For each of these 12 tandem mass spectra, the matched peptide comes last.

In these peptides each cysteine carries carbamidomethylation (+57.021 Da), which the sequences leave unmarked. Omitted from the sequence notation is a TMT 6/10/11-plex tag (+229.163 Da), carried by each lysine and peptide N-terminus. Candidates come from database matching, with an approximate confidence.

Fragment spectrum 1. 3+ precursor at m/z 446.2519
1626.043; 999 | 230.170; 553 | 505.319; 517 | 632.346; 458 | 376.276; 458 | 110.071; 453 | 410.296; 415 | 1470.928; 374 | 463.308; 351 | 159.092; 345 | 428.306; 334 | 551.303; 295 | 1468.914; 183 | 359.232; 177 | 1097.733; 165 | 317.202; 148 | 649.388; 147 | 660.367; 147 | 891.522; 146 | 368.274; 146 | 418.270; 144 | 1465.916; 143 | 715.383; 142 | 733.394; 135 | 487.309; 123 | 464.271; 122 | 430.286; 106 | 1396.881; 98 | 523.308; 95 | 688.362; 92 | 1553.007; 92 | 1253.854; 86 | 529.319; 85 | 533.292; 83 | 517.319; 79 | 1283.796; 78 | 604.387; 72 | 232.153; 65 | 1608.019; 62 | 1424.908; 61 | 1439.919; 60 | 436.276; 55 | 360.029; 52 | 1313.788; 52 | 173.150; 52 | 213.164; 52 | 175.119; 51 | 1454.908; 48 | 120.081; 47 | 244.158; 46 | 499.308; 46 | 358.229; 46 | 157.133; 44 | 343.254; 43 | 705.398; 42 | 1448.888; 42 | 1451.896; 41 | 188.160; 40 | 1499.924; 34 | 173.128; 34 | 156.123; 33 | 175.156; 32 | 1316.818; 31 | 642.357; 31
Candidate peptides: {"SFSHWSK": "confident, 99%"}
Peaks accounted for: 376.276 y(1) +K; 463.308 y(2) +S; 649.388 y(3) +W; 317.202 b(1) +S; 464.271 b(2) +F; 551.303 b(3) +S; 688.362 b(4) +H; 533.292 b(3)-H2O; 436.276 a(2); 523.308 a(3); 660.367 a(4); 110.071 imm. H; 120.081 imm. F; 159.092 imm. W; 230.170 intact tag

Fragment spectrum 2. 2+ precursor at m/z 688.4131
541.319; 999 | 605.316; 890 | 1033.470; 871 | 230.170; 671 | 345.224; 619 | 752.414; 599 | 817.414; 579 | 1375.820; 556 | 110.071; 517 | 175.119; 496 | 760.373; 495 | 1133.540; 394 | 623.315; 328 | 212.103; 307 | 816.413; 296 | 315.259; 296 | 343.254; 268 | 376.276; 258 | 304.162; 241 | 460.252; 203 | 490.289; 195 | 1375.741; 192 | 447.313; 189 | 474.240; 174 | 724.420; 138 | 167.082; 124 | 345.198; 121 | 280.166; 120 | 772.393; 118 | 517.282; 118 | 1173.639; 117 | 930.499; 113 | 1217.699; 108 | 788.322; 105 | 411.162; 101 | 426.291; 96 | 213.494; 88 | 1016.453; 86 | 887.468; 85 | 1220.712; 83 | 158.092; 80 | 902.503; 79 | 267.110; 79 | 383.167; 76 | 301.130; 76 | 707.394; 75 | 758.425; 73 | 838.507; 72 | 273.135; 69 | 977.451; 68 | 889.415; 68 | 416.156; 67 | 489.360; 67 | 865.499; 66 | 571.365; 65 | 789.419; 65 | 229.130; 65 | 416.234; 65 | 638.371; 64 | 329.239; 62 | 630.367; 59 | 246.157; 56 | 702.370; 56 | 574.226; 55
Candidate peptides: {"DATIQELK": "probable, 90%"}
Peaks accounted for: 376.276 y(1) +K; 489.360 y(2) +L; 345.198 b(1) +D; 416.234 b(2) +A; 517.282 b(3) +T; 630.367 b(4) +I; 758.425 b(5) +Q; 887.468 b(6) +E; 1375.820 precursor; 230.170 intact tag

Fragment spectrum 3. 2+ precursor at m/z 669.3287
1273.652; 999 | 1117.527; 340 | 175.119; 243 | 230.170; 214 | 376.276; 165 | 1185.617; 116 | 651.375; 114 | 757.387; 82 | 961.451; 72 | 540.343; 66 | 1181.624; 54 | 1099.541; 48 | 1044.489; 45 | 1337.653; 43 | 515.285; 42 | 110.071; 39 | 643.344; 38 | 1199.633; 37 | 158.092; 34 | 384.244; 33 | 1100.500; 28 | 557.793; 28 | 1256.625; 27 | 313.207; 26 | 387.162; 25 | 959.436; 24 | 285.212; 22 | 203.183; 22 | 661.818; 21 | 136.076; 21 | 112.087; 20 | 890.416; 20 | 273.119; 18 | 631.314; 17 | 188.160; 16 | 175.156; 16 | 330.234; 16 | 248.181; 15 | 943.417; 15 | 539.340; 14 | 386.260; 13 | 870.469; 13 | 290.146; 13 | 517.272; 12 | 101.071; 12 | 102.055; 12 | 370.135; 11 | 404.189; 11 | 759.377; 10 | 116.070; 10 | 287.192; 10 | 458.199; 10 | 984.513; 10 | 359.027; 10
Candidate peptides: {"M(ox)AMQNLNDR": "probable, 90%"}
Peaks accounted for: 175.119 y(1) +R; 290.146 y(2) +D; 404.189 y(3) +N; 517.272 y(4) +L; 631.314 y(5) +N; 759.377 y(6) +Q; 890.416 y(7) +M; 961.451 y(8) +A; 158.092 y(1)-NH3; 273.119 y(2)-NH3; 387.162 y(3)-NH3; 384.244 b(2)-CH4SO; 515.285 b(3)-CH4SO; 643.344 b(4)-CH4SO; 757.387 b(5)-CH4SO; 870.469 b(6)-CH4SO; 984.513 b(7)-CH4SO; 1099.541 b(8)-CH4SO; 1337.653 precursor; 101.071 imm. Q; 112.087 imm. R-NH3; 230.170 intact tag

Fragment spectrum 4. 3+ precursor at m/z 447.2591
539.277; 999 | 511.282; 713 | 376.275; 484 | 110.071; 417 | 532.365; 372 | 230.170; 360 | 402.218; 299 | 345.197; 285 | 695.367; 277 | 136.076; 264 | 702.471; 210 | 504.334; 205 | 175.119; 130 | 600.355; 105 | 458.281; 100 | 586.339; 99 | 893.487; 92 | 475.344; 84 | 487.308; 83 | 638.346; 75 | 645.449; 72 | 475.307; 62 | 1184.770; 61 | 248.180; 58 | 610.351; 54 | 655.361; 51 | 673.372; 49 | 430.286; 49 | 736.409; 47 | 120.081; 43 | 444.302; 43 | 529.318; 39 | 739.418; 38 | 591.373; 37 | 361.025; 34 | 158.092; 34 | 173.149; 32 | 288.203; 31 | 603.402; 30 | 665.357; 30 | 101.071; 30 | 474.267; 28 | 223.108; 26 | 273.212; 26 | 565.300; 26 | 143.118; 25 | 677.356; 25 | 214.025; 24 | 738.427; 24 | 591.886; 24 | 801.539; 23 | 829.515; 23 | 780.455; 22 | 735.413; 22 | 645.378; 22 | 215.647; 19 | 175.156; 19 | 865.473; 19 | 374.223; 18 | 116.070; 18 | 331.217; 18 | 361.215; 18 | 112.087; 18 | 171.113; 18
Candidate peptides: {"VEQSYQK": "confident, 98%"}
Peaks accounted for: 376.275 y(1) +K; 504.334 y(2) +Q; 458.281 b(2) +VE; 586.339 b(3) +Q; 673.372 b(4) +S; 487.308 y(2)-NH3; 655.361 b(4)-H2O; 430.286 a(2); 645.378 a(4); 101.071 imm. Q; 136.076 imm. Y; 230.170 intact tag

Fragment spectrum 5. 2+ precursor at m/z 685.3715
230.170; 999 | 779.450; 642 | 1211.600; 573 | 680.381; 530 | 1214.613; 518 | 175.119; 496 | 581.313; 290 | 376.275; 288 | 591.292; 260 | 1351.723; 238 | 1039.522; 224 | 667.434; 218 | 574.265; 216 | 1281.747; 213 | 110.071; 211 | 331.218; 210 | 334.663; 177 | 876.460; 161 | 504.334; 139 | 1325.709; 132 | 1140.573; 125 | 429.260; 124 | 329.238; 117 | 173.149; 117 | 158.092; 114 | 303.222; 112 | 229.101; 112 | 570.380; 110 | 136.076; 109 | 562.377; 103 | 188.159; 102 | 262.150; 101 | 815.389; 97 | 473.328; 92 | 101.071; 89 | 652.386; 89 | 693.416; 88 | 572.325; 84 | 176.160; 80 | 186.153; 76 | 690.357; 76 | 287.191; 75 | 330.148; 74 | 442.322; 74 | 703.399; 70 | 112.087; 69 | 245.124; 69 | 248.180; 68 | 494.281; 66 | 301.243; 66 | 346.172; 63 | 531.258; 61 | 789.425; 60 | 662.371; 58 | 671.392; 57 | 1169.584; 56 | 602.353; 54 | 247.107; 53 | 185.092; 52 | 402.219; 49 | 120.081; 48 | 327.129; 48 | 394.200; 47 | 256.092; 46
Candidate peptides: {"TYSVVPMTSR": "confident, 99%"}
Peaks accounted for: 175.119 y(1) +R; 262.150 y(2) +S; 591.292 y(5) +PMT; 690.357 y(6) +V; 789.425 y(7) +V; 876.460 y(8) +S; 1039.522 y(9) +Y; 331.218 b(1) +T; 494.281 b(2) +Y; 581.313 b(3) +S; 680.381 b(4) +V; 779.450 b(5) +V; 158.092 y(1)-NH3; 245.124 y(2)-NH3; 346.172 y(3)-NH3; 574.265 y(5)-NH3; 662.371 b(4)-H2O; 303.222 a(1); 652.386 a(4); 330.148 int PMT; 112.087 imm. R-NH3; 136.076 imm. Y; 230.170 intact tag

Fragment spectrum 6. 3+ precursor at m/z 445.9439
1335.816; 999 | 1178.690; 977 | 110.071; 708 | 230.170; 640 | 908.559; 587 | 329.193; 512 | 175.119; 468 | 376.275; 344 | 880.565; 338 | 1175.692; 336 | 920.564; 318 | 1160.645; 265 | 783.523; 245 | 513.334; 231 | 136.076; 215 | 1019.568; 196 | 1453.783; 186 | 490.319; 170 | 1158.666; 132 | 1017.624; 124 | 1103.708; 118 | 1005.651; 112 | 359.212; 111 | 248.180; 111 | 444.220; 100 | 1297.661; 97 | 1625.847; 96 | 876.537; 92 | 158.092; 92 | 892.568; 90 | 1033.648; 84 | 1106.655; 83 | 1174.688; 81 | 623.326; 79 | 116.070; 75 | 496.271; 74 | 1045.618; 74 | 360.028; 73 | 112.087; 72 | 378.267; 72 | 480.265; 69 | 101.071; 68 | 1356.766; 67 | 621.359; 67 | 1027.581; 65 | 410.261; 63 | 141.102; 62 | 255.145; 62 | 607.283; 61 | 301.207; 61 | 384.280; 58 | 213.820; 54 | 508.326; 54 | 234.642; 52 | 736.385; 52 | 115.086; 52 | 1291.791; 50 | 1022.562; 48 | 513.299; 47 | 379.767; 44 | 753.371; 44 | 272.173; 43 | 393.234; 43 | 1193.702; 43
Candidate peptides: {"MKTTIQR": "probable, 90%"}
Peaks accounted for: 175.119 y(1) +R; 410.261 b(3)++ +MKT; 920.564 b(4) +T; 1033.648 b(5) +I; 158.092 y(1)-NH3; 508.326 b(5)-H2O++; 892.568 a(4); 1005.651 a(5); 1335.816 precursor; 101.071 imm. Q; 112.087 imm. R-NH3; 230.170 intact tag

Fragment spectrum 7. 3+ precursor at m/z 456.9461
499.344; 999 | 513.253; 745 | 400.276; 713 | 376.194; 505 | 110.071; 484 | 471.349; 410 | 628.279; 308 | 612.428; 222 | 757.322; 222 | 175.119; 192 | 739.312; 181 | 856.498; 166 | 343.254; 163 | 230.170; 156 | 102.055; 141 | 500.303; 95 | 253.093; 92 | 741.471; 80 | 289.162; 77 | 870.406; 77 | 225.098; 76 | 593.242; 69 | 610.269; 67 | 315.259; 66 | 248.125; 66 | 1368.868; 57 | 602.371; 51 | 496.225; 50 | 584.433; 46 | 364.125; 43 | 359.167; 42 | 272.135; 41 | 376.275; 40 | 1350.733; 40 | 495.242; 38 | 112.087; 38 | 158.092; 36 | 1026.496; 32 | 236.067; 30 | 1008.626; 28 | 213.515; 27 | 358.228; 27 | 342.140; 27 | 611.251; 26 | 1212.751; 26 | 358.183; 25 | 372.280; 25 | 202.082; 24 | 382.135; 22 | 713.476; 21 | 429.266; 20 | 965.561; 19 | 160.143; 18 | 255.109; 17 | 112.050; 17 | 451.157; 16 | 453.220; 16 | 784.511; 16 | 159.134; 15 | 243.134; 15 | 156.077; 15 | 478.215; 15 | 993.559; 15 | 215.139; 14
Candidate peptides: {"AGAAPVAPEK": "probable, 90%"}
Peaks accounted for: 376.275 y(1) +K; 602.371 y(3) +PE; 358.228 b(2) +AG; 429.266 b(3) +A; 500.303 b(4) +A; 993.559 b(9); 965.561 a(9); 102.055 imm. E; 230.170 intact tag

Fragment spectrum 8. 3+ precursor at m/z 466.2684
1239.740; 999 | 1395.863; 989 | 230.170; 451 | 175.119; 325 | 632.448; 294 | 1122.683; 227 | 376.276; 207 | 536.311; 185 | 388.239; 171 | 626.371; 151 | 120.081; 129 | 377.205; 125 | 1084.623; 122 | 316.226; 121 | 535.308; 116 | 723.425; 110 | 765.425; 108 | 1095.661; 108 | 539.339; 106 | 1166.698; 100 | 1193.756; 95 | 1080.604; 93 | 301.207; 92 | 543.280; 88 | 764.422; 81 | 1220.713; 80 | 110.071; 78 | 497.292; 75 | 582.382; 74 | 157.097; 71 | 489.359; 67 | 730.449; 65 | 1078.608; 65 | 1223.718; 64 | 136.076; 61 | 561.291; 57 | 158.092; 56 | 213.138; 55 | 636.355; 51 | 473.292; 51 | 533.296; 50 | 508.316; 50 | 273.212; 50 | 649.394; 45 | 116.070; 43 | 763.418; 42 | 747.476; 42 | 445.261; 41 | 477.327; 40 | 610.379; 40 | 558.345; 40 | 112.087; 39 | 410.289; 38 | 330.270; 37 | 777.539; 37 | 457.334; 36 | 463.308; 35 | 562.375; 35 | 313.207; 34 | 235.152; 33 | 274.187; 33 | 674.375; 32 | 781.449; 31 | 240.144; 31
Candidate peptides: {"M(ox)PSLPSYK": "probable, 90%"}
Peaks accounted for: 376.276 y(1) +K; 539.339 y(2) +Y; 626.371 y(3) +S; 723.425 y(4) +P; 377.205 b(1) +M(ox); 561.291 b(3) +PS; 674.375 b(4) +L; 497.292 b(3)-CH4SO; 543.280 b(3)-H2O; 610.379 b(4)-CH4SO; 533.296 a(3); 136.076 imm. Y; 230.170 intact tag

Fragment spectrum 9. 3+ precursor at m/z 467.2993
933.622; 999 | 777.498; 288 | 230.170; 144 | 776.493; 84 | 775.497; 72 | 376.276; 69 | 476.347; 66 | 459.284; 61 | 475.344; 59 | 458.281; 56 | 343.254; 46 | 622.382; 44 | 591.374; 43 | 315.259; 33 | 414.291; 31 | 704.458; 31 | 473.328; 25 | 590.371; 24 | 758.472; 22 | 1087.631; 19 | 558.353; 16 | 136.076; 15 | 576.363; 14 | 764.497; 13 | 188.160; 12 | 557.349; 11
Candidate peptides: {"LAPPRYPK": "probable, 90%"}
Peaks accounted for: 376.276 y(1) +K; 473.328 y(2) +P; 343.254 b(1) +L; 414.291 b(2) +A; 764.497 b(5) +PPR; 315.259 a(1); 136.076 imm. Y; 230.170 intact tag

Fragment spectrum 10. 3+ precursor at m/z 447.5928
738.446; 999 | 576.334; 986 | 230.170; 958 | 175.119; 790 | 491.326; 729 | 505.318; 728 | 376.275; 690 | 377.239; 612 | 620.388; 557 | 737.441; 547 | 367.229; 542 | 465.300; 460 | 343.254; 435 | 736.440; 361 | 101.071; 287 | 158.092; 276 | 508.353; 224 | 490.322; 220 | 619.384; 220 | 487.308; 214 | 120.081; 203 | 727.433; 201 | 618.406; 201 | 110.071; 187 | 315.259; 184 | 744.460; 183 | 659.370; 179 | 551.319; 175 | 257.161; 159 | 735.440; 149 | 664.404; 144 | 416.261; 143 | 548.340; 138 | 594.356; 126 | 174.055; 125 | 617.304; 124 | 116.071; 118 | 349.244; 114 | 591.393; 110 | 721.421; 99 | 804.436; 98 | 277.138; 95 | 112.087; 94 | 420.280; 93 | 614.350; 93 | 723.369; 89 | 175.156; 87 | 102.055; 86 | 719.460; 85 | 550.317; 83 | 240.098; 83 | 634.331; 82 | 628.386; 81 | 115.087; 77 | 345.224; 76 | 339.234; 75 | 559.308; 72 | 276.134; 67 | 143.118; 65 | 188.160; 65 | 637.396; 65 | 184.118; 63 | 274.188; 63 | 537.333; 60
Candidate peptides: {"FAQM(ox)LEK": "confident, 99%"}
Peaks accounted for: 376.275 y(1) +K; 505.318 y(2) +E; 618.406 y(3) +L; 377.239 b(1) +F; 576.334 b(3) +AQ; 723.369 b(4) +M(ox); 487.308 y(2)-H2O; 559.308 b(3)-NH3; 659.370 b(4)-CH4SO; 349.244 a(1); 420.280 a(2); 548.340 a(3); 101.071 imm. Q; 102.055 imm. E; 120.081 imm. F; 230.170 intact tag

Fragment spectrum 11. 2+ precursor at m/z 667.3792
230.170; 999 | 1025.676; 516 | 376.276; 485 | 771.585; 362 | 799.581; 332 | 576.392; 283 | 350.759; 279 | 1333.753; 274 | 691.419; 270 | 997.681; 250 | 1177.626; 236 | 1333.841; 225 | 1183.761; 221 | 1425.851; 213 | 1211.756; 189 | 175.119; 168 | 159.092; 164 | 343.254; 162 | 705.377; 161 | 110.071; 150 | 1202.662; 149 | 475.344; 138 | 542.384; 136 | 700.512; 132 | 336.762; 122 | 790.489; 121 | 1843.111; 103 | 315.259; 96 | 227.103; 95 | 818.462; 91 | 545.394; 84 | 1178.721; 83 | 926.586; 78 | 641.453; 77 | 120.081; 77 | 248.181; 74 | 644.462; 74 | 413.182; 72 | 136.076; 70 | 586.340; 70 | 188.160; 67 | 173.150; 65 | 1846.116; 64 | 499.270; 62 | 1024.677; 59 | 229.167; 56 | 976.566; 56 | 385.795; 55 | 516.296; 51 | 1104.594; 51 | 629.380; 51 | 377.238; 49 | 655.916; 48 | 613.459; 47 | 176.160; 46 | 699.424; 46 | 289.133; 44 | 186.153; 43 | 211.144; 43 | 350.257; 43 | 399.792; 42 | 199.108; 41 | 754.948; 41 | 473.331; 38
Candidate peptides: {"FQAEIPLMR": "probable, 90%"}
Peaks accounted for: 175.119 y(1) +R; 516.296 y(4) +PLM; 629.380 y(5) +I; 377.238 b(1) +F; 705.377 b(4) +QAE; 818.462 b(5) +I; 289.133 y(2)-NH3; 499.270 y(4)-NH3; 1333.753 precursor; 120.081 imm. F; 230.170 intact tag

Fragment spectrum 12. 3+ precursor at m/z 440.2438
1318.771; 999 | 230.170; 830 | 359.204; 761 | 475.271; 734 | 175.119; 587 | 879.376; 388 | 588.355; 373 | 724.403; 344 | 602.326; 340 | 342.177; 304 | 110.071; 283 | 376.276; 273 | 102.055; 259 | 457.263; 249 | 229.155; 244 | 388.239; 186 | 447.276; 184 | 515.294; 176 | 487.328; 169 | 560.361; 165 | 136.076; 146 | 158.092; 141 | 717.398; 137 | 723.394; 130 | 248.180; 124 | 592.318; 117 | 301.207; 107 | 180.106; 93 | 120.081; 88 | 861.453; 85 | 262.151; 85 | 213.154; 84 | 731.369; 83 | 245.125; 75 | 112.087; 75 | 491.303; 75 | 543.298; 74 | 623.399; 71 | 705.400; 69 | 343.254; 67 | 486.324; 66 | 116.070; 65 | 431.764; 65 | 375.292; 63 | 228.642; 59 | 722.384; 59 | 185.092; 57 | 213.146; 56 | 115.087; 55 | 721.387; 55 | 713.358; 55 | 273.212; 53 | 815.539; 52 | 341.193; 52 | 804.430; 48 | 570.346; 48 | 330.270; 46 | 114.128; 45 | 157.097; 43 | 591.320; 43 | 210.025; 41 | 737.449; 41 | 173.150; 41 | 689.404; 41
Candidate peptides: {"ASSLESGVPSR": "confident, 99%"}
Peaks accounted for: 175.119 y(1) +R; 262.151 y(2) +S; 359.204 y(3) +P; 180.106 y(3)++; 515.294 y(5) +GV; 602.326 y(6) +S; 731.369 y(7) +E; 301.207 b(1) +A; 388.239 b(2) +S; 475.271 b(3) +S; 588.355 b(4) +L; 717.398 b(5) +E; 804.430 b(6) +S; 861.453 b(7) +G; 158.092 y(1)-NH3; 245.125 y(2)-NH3; 341.193 y(3)-H2O; 342.177 y(3)-NH3; 713.358 y(7)-H2O; 457.263 b(3)-H2O; 570.346 b(4)-H2O; 273.212 a(1); 447.276 a(3); 560.361 a(4); 689.404 a(5); 157.097 int GV; 185.092 int PS; 102.055 imm. E; 112.087 imm. R-NH3; 230.170 intact tag

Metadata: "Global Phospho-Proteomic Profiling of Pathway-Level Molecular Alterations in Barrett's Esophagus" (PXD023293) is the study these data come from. Taxonomy: Homo sapiens. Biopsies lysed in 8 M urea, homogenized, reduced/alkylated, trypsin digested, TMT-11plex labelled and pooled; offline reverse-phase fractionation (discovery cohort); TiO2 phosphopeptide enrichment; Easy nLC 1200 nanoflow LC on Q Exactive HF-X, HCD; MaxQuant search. The proteins were cleaved with trypsin. The mass spectrometer used for acquisition was Q Exactive HF-X. The software merged each recognised isotope cluster into one peak at charge 1.